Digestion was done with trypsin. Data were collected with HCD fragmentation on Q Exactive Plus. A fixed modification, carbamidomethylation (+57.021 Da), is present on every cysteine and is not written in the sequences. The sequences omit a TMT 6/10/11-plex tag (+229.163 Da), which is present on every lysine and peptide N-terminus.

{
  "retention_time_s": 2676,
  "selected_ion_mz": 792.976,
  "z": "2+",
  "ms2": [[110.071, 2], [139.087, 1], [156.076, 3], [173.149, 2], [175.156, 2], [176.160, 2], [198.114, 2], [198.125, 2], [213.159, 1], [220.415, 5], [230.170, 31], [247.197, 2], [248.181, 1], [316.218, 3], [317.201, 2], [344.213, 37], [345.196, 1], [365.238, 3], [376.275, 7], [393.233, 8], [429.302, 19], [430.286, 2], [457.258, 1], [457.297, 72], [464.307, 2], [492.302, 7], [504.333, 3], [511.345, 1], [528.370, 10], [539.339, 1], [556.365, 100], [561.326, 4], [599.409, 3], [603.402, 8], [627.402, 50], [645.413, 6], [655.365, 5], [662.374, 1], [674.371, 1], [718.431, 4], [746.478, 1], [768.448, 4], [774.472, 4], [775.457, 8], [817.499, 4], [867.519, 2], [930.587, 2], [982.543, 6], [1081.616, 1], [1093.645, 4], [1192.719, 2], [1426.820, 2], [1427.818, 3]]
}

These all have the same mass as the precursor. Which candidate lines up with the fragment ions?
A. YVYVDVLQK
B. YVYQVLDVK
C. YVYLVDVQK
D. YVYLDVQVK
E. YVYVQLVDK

YVYLVDVQK, labeled C. Tally of matched b and y ions: 9 for A, 7 for B, 15 for C, 11 for D and 7 for E.

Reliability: 0.99
Assignments: 230.170 [cleaved tag]; 365.238 [a_1]; 376.275 [y_1]; 393.233 [b_1]; 464.307 [a_2]; 492.302 [b_2]; 504.333 [y_2]; 603.402 [y_3]; 655.365 [b_3]; 718.431 [y_4]; 768.448 [b_4]; 817.499 [y_5]; 867.519 [b_5]; 930.587 [y_6]; 982.543 [b_6]; 1081.616 [b_7]; 1093.645 [y_7]; 1192.719 [y_8]